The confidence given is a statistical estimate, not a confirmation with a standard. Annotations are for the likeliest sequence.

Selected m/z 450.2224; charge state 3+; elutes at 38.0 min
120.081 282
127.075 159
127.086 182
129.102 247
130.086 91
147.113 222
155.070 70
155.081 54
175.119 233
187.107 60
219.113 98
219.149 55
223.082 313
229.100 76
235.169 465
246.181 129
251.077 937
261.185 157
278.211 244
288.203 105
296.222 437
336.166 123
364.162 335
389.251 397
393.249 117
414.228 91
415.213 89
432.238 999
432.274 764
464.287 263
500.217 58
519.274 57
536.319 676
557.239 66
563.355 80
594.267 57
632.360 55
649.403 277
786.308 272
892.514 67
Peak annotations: imm F at 120.081, b8 at 786.308, y4 at 464.287, y1-H2O at 129.102, y1 at 147.113, y2 at 246.181, y3 at 393.249, y1-NH3 at 130.086, y5 at 563.355, a2 at 229.100, b5 at 557.239, b4 at 500.217
Candidate: C[+39.9949]LKDGGGDVAFVK
Estimated confidence: favoured
Other candidates: none in contention

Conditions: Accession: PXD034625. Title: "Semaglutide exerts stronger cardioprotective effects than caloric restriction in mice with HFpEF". organism=Mus musculus. Sample conditions: material: blood plasma. Enzyme used for proteolysis: trypsin. Which fragmentation method? HCD.